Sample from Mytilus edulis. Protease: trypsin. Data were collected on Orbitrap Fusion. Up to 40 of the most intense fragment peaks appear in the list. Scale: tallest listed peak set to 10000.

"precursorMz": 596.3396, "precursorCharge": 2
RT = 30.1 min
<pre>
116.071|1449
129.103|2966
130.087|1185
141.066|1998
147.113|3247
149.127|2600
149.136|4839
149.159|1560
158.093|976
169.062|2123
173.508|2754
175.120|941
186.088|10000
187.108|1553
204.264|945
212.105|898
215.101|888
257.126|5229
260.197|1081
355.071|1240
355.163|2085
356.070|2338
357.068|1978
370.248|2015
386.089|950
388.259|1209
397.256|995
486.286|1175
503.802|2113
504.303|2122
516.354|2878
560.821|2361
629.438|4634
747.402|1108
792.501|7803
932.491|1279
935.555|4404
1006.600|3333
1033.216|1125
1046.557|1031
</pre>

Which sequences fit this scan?
1. ANAE(me)YLKQIK: 0.90

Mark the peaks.
  147.113 y1
  260.197 y2
  388.259 y3
  516.354 y4
  629.438 y5
  792.501 y6
  935.555 y7
  1006.600 y8
  503.802 y8++
  560.821 y9++
  186.088 b2
  257.126 b3
  932.491 b8
  129.103 y1-H2O
  130.087 y1-NH3
  370.248 y3-H2O
  169.062 b2-NH3
  158.093 a2
  504.303 y8++ 13C

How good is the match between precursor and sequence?
From the calculated m/z, 596.3402, an error of -1.1 ppm follows.

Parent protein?
Paramyosin (MEDL_24660, A0A8S3RM96), residues 562 to 571.